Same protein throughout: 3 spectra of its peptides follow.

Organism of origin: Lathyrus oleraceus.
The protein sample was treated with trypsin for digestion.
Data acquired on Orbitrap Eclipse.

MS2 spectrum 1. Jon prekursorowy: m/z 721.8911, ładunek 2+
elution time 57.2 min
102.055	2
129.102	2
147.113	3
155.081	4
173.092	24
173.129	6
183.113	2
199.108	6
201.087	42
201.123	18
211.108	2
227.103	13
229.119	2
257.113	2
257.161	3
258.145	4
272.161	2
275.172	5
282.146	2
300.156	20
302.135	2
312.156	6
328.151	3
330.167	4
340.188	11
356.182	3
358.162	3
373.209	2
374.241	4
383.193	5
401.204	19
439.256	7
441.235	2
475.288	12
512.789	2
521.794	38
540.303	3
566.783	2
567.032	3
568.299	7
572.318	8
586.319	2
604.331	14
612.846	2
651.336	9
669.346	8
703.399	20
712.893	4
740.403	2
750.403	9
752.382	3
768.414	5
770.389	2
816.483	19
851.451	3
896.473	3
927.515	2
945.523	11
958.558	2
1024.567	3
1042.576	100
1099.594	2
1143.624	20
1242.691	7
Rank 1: AEVTPEIVETVQK (prob. 0.99)
Annotated peaks: 102.06 (Imm-E), 129.10 (y(1)-H2O+), 147.11 (y(1)+), 173.09 (a(2)+), 173.13 (int VT-CO), 183.11 (int VT-H2O), 199.11 (int TP), 201.09 (b(2)+), 201.12 (int VT), 211.11 (int EV-H2O), 227.10 (int PE), 229.12 (int EV), 257.16 (y(2)-H2O+), 258.15 (y(2)-NH3+), 272.16 (a(3)+), 275.17 (y(2)+), 282.15 (b(3)-H2O+), 300.16 (b(3)+), 312.16 (int EVT-H2O), 328.15 (int TPE), 330.17 (int EVT), 340.19 (int PEI), 373.21 (a(4)+), 374.24 (y(3)+), 383.19 (b(4)-H2O+), 401.20 (b(4)+), 439.26 (int PEIV), 441.24 (int TPEI), 475.29 (y(4)+), 512.79 (y(9)-H2O++), 521.79 (y(9)++), 568.30 (int PEIVE), 572.32 (y(10)++), 586.32 (y(5)-H2O+), 604.33 (y(5)+), 612.85 (y(11)-H2O++), 669.35 (int PEIVET), 703.40 (y(6)+), 816.48 (y(7)+), 927.52 (y(8)-H2O+), 945.52 (y(8)+), 1024.57 (y(9)-H2O+), 1042.58 (y(9)+), 1143.62 (y(10)+), 1242.69 (y(11)+)

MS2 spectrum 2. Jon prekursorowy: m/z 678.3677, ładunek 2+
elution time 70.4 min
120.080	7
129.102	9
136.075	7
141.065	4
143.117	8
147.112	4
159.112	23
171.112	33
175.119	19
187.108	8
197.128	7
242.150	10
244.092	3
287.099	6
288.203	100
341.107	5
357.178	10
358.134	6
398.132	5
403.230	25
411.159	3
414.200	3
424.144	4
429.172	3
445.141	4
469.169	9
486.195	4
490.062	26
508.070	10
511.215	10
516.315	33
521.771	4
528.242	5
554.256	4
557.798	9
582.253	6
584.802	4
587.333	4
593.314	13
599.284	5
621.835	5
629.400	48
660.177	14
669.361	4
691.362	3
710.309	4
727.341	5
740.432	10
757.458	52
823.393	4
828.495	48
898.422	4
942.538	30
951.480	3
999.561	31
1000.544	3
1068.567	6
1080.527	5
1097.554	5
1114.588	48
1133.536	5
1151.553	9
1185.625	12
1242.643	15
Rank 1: LGADGNAQLLDIR (prob. 0.99)
Annotated peaks: 143.12 (a(2)+), 171.11 (b(2)+), 175.12 (y(1)+), 242.15 (b(3)+), 244.09 (int GAD), 287.10 (int DGN), 288.20 (y(2)+), 357.18 (b(4)+), 358.13 (int ADGN), 403.23 (y(3)+), 414.20 (b(5)+), 511.22 (b(6)-NH3+), 516.32 (y(4)+), 528.24 (b(6)+), 557.80 (y(10)++), 582.25 (b(7)-NH3+), 584.80 (y(11)-NH3++), 593.31 (y(11)++), 599.28 (b(7)+), 621.84 (y(12)++), 629.40 (y(5)+), 669.36 (precursor-H2O++), 710.31 (b(8)-NH3+), 727.34 (b(8)+), 740.43 (y(6)-NH3+), 757.46 (y(6)+), 823.39 (b(9)-NH3+), 828.50 (y(7)+), 942.54 (y(8)+), 999.56 (y(9)+), 1097.55 (y(10)-NH3+), 1114.59 (y(10)+), 1185.63 (y(11)+), 1242.64 (y(12)+)

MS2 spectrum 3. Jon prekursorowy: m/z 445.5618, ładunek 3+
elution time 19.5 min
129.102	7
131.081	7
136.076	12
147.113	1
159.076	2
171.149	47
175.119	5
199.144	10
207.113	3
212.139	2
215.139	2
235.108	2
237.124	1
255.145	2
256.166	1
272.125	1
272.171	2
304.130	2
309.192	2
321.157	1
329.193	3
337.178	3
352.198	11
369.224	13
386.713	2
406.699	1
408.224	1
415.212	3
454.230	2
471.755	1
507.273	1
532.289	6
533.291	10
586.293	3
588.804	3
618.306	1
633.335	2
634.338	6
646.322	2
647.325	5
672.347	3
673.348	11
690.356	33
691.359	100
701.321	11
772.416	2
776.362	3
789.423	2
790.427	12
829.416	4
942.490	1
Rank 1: SAYAIKDGAEGPR (prob. 0.99)
Annotated peaks: 131.08 (a(2)+), 136.08 (Imm-Y), 159.08 (b(2)+), 175.12 (y(1)+), 255.15 (y(2)-NH3+), 272.17 (y(2)+), 304.13 (b(3)-H2O+), 329.19 (y(3)+), 406.70 (y(8)-NH3++), 415.21 (y(8)++), 471.76 (y(9)++), 507.27 (y(10)++), 586.29 (y(6)+), 588.80 (y(11)++), 701.32 (y(7)+), 829.42 (y(8)+)

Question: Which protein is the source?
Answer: Rhodanese-like domain-containing protein 4 (KIW84_045442, A0A9D5ARR1, Pisum sativum).

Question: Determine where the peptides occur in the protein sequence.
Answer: LGADGNAQLLDIR (149-161), SAYAIKDGAEGPR (234-246), AEVTPEIVETVQK (391-403).

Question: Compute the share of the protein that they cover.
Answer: 8% coverage, from 39 of 492 residues.